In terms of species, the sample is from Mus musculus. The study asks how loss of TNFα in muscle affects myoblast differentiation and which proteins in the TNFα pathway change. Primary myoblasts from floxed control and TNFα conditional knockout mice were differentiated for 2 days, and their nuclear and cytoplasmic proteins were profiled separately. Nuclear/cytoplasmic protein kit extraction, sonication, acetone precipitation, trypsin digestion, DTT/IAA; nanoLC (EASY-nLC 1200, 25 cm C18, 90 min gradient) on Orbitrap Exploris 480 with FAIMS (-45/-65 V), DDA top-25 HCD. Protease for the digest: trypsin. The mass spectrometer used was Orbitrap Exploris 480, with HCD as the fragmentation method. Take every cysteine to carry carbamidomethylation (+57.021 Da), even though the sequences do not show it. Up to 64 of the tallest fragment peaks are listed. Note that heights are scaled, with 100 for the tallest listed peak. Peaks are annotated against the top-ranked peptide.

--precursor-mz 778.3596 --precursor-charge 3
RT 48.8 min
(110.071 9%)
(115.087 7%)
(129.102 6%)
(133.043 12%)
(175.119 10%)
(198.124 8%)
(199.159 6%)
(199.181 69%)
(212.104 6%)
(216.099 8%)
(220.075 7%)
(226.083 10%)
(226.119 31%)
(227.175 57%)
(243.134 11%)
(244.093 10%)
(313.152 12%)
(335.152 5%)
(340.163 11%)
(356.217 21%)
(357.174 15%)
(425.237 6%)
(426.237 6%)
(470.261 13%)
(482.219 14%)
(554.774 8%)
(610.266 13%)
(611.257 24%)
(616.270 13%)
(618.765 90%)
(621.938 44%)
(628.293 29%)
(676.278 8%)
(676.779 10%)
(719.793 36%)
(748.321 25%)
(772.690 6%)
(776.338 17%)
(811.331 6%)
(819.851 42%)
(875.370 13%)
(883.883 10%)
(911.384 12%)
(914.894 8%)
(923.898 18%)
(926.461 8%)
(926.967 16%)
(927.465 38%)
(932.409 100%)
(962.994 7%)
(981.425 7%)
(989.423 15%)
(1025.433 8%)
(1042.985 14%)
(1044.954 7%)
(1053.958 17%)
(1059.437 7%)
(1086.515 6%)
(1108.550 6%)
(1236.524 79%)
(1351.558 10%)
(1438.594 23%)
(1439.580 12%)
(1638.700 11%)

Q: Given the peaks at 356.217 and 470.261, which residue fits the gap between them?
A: The two peaks differ by 114.044; this matches asparagine (N), residue mass 114.043.

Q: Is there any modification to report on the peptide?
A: The answer is no.

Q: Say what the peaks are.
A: {"y(1)+": 175.119, "y(2)+": 335.152, "y(3)+": 482.219, "y(4)+": 611.257, "y(5)+": 748.321, "y(6)+": 911.384, "y(7)+": 1025.433, "y(9)+": 1236.524, "y(9)++": 618.765, "y(10)+": 1351.558, "y(10)++": 676.278, "y(11)+": 1438.594, "y(11)++": 719.793, "y(12)++": 776.338, "y(13)+": 1638.700, "y(13)++": 819.851, "y(14)++": 883.883, "y(15)++": 932.409, "y(16)++": 989.423, "y(17)++": 1053.958, "b(2)+": 227.175, "b(3)+": 356.217, "b(4)+": 470.261, "y(13)-NH3++": 811.331, "y(14)-NH3++": 875.370, "y(15)-NH3++": 923.898, "y(17)-H2O++": 1044.954, "a(2)+": 199.181, "parent-NH3+++": 772.690, "internal PQ-CO": 198.124, "internal NP": 212.104, "internal QS": 216.099, "internal EN-H2O": 226.083, "internal PQ": 226.119, "internal LE": 243.134, "internal EN": 244.093, "internal PQS": 313.152, "internal NPQ": 340.163, "internal PQSL": 426.237, "internal PQSLSD": 628.293, "H immonium": 110.071, "C(cam) immonium": 133.043, "y(10)++ isotope": 676.779}

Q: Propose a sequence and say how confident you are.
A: ILENPQSLSDPNNYHEFCR, 0.99

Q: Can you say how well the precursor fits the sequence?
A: From the calculated m/z, 778.3587, an error of +1.2 ppm follows.

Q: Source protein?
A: Exportin-7 (Xpo7, Q9EPK7), residues 314 to 332.

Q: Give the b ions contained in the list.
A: b2, b3 and b4.